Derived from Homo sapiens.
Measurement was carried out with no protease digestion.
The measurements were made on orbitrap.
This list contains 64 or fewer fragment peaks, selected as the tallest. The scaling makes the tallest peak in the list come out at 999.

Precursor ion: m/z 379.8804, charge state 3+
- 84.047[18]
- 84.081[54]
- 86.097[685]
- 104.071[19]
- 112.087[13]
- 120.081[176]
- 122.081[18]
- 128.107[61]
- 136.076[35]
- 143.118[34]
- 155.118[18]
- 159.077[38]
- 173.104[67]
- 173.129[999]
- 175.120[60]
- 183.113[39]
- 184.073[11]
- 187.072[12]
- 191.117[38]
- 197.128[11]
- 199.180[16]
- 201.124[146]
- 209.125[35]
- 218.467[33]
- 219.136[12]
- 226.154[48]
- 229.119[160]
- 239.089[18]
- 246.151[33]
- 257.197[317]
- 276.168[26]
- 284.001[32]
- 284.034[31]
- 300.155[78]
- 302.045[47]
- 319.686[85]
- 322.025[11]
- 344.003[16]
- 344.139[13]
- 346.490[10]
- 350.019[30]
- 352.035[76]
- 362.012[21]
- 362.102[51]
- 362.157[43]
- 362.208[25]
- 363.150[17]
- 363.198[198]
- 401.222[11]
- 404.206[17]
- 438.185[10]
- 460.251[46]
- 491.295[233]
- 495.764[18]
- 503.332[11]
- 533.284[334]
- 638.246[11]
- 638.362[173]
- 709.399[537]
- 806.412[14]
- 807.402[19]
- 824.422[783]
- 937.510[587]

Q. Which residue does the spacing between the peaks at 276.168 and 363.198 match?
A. The residue mass of serine (S) is 87.032, which matches the gap of 87.030.

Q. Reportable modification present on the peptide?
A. The answer is no.

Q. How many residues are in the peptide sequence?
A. 10 residues long.

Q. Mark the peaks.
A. y1+ = 175.120, y2+ = 276.168, y3+ = 363.198, y4+ = 491.295, y4++ = 246.151, y5+ = 638.362, y5++ = 319.686, y6+ = 709.399, y7+ = 824.422, y8+ = 937.510, b2+ = 201.124, y7-H2O+ = 806.412, y7-NH3+ = 807.402, y7-NH3++ = 404.206, y8-H2O++ = 460.251, b2-H2O+ = 183.113, a2+ = 173.129, internal-DA-CO = 159.077, internal-DA = 187.072, internal-ID = 229.119, internal-IDA = 300.155, immonium K-NH3 = 84.081, immonium L/I = 86.097, immonium R-NH3 = 112.087, immonium F = 120.081

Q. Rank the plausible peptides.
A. SIIDAFKSTR
P(correct): 99%

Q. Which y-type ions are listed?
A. y1, y2, y3, y4, y5, y6, y7 and y8.

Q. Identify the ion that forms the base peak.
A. That peak, m/z 173.129, is a2+: the first 2 residues (SI), charge 1+, minus CO.

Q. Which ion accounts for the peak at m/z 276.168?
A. You are looking at y2+ at m/z 276.168, which corresponds to the last 2 residues (TR), charge 1+.